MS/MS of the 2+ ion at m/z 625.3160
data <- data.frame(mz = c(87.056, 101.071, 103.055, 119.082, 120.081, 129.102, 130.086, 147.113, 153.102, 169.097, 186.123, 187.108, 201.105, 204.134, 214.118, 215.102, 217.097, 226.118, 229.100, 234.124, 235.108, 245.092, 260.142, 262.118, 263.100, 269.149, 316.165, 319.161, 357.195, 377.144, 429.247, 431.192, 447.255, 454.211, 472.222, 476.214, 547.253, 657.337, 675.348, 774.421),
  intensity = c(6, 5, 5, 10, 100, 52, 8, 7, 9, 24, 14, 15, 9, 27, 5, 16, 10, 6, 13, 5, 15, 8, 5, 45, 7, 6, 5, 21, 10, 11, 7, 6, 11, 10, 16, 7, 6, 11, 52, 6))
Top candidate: VDFNVPMKDGK (prob. 0.99)
Modifications: none
Molecular formula: C55H88N14O17S
Theoretical neutral mass: 1248.6173 Da
Matched intensity: 82%
Protein: Phosphoglycerate kinase (pgk, A0A0B6ALM1)
Stretches of unproven order: V1-D2, F3-N4, P6-M7
Fragment matches:
- 120.08: imm(F)
- 129.10: y1-H2O+
- 675.35: y6+
- 262.12: internal FN
- 204.13: y2+
- 319.16: y3+
- 215.10: b2+
- 472.22: internal PMKD
- 187.11: a2+
- 235.11: internal DF-CO
- 186.12: y2-H2O+
- 229.10: internal PM
- 447.26: y4+
- 657.34: y6-H2O+
- 377.14: internal DFN
- 357.20: internal PMK
- 201.11: internal PM-CO
- 130.09: y1-NH3+
- 429.25: y4-H2O+
- 476.21: b4+
- 263.10: internal DF
- 147.11: y1+
- 774.42: y7+
- 87.06: imm(N)
- 260.14: internal MK
- 214.12: internal NV
- 234.12: internal FN-CO

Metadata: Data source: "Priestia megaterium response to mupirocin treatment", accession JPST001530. The specimen is from Priestia megaterium NBRC 15308 = ATCC 14581. Sample details: strain: NBRC 15308 (ATCC 14581). Proteolysis: trypsin. Note that the instrument was Q Exactive.